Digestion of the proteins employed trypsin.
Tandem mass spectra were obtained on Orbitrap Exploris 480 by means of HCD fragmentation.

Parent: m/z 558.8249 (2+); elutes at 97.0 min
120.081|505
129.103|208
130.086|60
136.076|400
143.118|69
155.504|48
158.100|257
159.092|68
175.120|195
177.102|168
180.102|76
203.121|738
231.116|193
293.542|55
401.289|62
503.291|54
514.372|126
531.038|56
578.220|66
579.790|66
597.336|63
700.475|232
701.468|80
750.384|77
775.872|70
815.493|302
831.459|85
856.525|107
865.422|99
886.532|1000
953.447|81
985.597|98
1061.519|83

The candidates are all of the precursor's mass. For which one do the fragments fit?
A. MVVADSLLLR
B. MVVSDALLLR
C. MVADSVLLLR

Option C: MVADSVLLLR. Totals of matched b and y ions: 6 for A, 6 for B and 8 for C.

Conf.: very high, 99%
Peak labels:
175.120 y1
401.289 y3
514.372 y4
700.475 y6
815.493 y7
886.532 y8
985.597 y9
231.116 b2
203.121 a2